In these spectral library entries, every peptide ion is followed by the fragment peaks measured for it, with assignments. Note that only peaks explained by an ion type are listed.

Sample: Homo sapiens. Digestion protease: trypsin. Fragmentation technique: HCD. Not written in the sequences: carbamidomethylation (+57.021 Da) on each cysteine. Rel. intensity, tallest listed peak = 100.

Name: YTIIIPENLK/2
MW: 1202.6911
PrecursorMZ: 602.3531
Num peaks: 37
129.102 3 y1-H2O
130.086 3 y1-NH3
136.076 34 imm. Y
147.113 5 y1
183.149 3 internal IP-CO
187.144 9 internal TI-CO
199.108 2 internal PE-CO
199.180 17 internal II-CO
200.139 2 internal NL-CO
211.143 2 internal IP
215.139 6 internal TI
227.102 5 internal PE
227.175 15 internal II
228.134 2 internal NL
237.123 30 a2
247.107 30 b2-H2O
260.197 3 y2
265.118 23 b2
328.223 5 internal TII
341.145 17 internal PEN
357.213 4 y6^2
360.191 34 b3-H2O
374.240 11 y3
378.202 10 b3
454.229 13 internal IPEN
463.291 5 a4
473.278 3 b4-H2O
491.285 4 b4
503.281 3 y4
582.325 4 y5-H2O
583.309 6 y5-NH3
600.334 100 y5
695.405 2 y6-H2O
713.418 41 y6
826.503 29 y7
939.587 18 y8
1040.633 4 y9
Posterior probability: 99%

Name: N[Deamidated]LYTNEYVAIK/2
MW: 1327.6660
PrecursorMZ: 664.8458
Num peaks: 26
129.103 11 y1-H2O
130.087 9 y1-NH3
136.077 100 imm. Y
147.114 22 y1
201.125 89 a2
229.120 30 b2
237.125 16 internal YT-CO
260.199 11 y2
265.120 14 internal YT
331.236 29 y3
345.142 4 internal TNE
392.183 8 b3
407.159 13 internal NEY
430.307 11 y4
506.230 3 internal NEYV
508.206 10 internal YTNE
541.785 13 y9-H2O^2
593.371 19 y5
722.413 18 y6
819.441 4 y7-NH3
836.458 53 y7
920.486 4 y8-NH3
937.506 78 y8
1082.552 3 y9-H2O
1083.562 4 y9-H2O M+1
1100.567 59 y9
Posterior probability: 99%

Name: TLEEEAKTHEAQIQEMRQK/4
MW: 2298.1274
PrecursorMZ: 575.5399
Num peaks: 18
101.072 21 imm. Q
102.056 20 imm. E
110.072 20 imm. H
129.103 62 y1-H2O
130.087 11 y1-NH3
147.113 17 y1
187.144 100 a2
197.129 7 b2-H2O
215.139 20 b2
368.155 4 internal THE
562.314 10 y4
691.355 16 y5
699.355 5 y11^2
749.879 4 y12^2
802.394 6 y6-NH3
819.415 17 y6
932.502 9 y7
1060.558 4 y8
Posterior probability: 99%

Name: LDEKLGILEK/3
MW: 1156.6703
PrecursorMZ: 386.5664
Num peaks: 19
102.055 13 imm. E
129.102 100 y1-H2O
130.086 30 y1-NH3
147.113 35 y1
201.123 15 a2
229.118 5 b2
258.145 21 y2-H2O
276.155 13 y2
284.198 10 internal LGI
371.228 4 y3-H2O
389.240 15 y3
456.280 4 y8-H2O^2
468.246 5 b4-H2O
486.256 5 b4
559.345 19 y5
654.418 3 y6-H2O
656.361 5 b6
672.429 18 y6
800.522 5 y7
Posterior probability: 99%

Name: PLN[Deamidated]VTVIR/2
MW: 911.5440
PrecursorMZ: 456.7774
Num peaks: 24
158.092 1 y1-NH3
173.128 1 internal VT-CO
175.118 10 y1
183.113 11 internal VT-H2O
183.149 52 a2
201.122 2 internal VT
211.143 14 b2
229.117 1 internal LN[Deamidated]
271.176 4 y2-NH3
288.202 3 y2
298.139 2 internal N[Deamidated]VT-H2O
316.149 2 internal N[Deamidated]VT
326.170 19 b3
370.243 2 y3-NH3
387.270 5 y3
415.215 2 internal N[Deamidated]VTV
425.238 2 b4
488.317 20 y4
508.275 1 b5-H2O
587.385 32 y5
684.397 2 y6-H2O
685.386 2 y6-NH3
702.411 100 y6
815.495 47 y7
Posterior probability: 99%